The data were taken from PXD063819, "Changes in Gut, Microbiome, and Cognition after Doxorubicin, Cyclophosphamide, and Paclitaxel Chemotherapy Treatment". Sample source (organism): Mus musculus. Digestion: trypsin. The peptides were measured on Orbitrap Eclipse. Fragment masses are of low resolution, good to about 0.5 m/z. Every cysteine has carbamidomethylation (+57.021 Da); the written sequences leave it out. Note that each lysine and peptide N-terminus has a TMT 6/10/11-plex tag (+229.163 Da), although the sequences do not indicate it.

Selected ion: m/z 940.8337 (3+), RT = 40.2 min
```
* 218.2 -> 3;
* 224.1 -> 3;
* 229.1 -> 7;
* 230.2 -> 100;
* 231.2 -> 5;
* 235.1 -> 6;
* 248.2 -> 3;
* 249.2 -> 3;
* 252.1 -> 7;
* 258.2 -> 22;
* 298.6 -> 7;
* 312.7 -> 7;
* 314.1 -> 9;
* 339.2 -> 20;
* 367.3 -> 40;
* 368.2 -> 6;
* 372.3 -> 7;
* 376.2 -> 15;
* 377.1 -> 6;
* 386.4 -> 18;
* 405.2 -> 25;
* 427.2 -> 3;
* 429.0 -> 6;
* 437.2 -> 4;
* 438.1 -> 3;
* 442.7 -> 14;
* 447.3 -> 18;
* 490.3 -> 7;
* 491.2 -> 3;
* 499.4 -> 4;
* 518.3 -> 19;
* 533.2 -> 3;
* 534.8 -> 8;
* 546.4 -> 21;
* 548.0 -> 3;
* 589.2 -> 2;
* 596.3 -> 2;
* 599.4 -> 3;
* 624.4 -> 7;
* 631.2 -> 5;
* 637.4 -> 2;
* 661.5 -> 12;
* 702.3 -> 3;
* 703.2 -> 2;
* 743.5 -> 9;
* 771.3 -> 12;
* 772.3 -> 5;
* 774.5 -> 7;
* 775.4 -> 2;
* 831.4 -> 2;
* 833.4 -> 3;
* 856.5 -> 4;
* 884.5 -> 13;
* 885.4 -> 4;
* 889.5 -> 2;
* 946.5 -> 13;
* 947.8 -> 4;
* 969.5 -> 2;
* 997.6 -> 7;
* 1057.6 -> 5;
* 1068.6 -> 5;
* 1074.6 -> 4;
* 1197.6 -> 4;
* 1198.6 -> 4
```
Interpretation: HPCFIIAEIGQNHQGDIDVAK [confident, 99%]
PTMs: only the fixed ones | Formula: C119[13C]8H200N32[15N]2O36S | Error: -0.1 ppm | Cleavages seen: 15 of 20 | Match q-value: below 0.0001 | Species: Mus musculus | Observed mass: 2819.479 Da | Residues whose order the peaks leave open: P2-C3, I9-H13
Labelled peaks: 376.2 = y1, 447.3 = y2, 546.4 = y3, 661.5 = y4, 774.5 = y5, 889.5 = y6, 946.5 = y7, 1074.6 = y8, 367.3 = b1, 624.4 = b3, 312.7 = b3 2+, 771.3 = b4, 386.4 = b4 2+, 884.5 = b5, 997.6 = b6, 1068.6 = b7, 534.8 = b7 2+, 1197.6 = b8, 1057.6 = y8-NH3, 339.2 = a1, 596.3 = a3, 743.5 = a4, 442.7 = b5 2+ or y10 3+, 368.2 = b1 13C, 772.3 = b4 13C, 775.4 = y5 13C, 885.4 = b5 13C